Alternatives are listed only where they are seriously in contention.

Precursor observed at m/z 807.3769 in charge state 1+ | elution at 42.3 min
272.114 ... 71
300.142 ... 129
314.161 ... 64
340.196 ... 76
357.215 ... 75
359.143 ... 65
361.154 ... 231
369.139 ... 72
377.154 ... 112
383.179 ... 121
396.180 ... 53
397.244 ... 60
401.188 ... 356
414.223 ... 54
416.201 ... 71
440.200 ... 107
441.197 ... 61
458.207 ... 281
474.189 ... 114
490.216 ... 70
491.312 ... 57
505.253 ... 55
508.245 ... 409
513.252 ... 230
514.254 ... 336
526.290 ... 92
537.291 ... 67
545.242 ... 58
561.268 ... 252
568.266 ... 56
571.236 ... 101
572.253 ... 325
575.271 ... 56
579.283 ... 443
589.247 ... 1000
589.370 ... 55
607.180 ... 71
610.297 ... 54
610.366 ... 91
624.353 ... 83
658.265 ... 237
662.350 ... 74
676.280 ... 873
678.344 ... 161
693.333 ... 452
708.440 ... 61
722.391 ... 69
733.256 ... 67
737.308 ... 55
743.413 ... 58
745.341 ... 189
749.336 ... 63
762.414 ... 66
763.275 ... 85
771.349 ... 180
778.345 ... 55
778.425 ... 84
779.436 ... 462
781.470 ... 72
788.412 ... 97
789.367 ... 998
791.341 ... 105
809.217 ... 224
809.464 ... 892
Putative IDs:
- PMATGMSL	0.99
Modified residues: none; Formula: C33H58N8O11S2; Mass error: +3.7 ppm; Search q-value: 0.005; Protein match: O-phosphoseryl-tRNA(Sec) selenium transferase (SEPSECS, Q9HD40); Residues: 141-148; Protein's organism: Homo sapiens; Measured neutral mass: 806.370 Da; Order taken from the database: P1-M2
Annotated peaks: y5 at 508.25, y6 at 579.28, b3 at 300.14, b4 at 401.19, b5 at 458.21, b6 at 589.25, b7 at 676.28, y6-H2O at 561.27, b4-H2O at 383.18, b5-H2O at 440.20, b6-H2O at 571.24, b7-H2O at 658.27, prec-H2O at 789.37, int(MATG) at 361.15, int(TGMS) at 377.15, b5-H2O M+1 at 441.20

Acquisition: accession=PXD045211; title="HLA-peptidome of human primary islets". The sample comes from Homo sapiens. Sample conditions: material: pancreatic islets; clinical group: non-diabetic donor; treatment: none (untreated); extract: HLA class I-bound peptides (W6/32 immunoprecipitation). The spectra come from peptides that were not subjected to protease digestion. Instrument used: timsTOF SCP.